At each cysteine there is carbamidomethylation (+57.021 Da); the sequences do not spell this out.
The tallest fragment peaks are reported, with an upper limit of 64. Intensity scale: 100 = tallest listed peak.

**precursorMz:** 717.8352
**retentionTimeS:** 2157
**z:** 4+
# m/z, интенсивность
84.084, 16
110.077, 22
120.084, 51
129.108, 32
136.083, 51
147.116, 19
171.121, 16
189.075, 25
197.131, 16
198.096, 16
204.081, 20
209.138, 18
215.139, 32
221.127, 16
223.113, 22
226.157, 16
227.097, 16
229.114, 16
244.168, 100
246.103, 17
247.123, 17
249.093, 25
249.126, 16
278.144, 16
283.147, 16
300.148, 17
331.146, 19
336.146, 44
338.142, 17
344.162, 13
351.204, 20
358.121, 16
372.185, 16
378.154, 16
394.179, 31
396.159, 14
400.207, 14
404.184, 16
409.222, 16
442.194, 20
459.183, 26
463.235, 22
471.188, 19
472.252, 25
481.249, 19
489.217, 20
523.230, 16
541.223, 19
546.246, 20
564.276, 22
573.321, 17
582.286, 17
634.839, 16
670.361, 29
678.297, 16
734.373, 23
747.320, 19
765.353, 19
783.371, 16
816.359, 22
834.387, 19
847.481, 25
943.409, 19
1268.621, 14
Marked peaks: y1 +K = 147.116 | y2 +P = 244.168 | y4 +PM = 472.252 | y5 +T = 573.321 | y6 +P = 670.361 | y12 = 1268.621 | y12²⁺ = 634.839 | b4 = 481.249 | b5 +T = 582.286 | b7 +NS = 783.371 | b8 +C = 943.409 | y2-H2O = 226.157 | y5-H2O²⁺ = 278.144 | b4-H2O = 463.235 | b5-H2O = 564.276 | b6-H2O = 678.297 | b7-H2O = 765.353 | a2 = 215.139 | int. FTM(+15.99)-H2O = 378.154 | int. FTM(+15.99) = 396.159 | K-NH3 immonium = 84.084 | F immonium = 120.084
Peptide call: EITHTNSCYFTM(+15.99)VAVENGKPTPMPK (confidence 90%)
Modified residues: oxidation on M12
Molecular formula: C124H194N32O40S3
Precursor mass error: -6.1 ppm
Share of listed intensity explained: 38%
Bond coverage: 10 of 24
Protein match: Protein VdlD (vdlD, P0A0Q7)
Protein positions: 115-139
Precursor neutral mass: 2867.312 Da
Stretches of unproven order: E1-H4, N6-S7, Y9-V13, A14-K19, P22-M23

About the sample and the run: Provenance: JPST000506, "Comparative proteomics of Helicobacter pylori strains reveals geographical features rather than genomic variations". Sample conditions: organism: Helicobacter pylori. Proteolysis: trypsin.